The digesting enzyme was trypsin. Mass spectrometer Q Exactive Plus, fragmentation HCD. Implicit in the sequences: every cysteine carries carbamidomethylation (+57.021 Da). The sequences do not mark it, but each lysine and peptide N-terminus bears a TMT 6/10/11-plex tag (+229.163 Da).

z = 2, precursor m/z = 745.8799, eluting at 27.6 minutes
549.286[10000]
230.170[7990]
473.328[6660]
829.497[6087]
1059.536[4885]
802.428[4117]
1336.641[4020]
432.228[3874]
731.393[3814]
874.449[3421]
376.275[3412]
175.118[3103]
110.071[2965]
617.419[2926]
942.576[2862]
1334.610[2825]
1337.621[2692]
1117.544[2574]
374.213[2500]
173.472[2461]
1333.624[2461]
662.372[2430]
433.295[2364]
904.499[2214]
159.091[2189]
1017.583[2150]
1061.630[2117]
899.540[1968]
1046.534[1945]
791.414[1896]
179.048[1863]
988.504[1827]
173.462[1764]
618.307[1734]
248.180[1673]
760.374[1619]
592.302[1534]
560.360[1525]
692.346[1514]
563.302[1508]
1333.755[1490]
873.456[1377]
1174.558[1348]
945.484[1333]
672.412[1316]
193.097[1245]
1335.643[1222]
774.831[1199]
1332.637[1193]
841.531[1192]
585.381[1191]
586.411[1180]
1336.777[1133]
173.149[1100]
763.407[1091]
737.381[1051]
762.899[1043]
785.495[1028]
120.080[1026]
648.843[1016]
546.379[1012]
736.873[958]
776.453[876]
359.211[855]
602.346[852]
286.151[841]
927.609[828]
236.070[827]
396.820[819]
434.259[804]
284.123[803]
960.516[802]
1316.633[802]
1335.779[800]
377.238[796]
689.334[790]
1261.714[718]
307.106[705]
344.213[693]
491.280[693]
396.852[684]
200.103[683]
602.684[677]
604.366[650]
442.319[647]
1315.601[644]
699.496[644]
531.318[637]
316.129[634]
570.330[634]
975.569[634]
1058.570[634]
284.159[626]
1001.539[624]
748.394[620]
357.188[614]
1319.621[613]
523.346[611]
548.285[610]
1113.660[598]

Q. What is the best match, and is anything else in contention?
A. SDWLAWEAQR, very strong, 99%

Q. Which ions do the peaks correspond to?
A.
175.118  y(1)
374.213  y(3)
689.334  y(5)
760.374  y(6)
873.456  y(7)
1059.536  y(8)
1174.558  y(9)
432.228  b(2)
618.307  b(3)
731.393  b(4)
802.428  b(5)
988.504  b(6)
1117.544  b(7)
1316.633  b(9)
286.151  y(2)-NH3
357.188  y(3)-NH3
960.516  a(6)
736.873  p-H2O²⁺
159.091  Imm-W
230.170  cleaved tag
737.381  p-H2O²⁺+i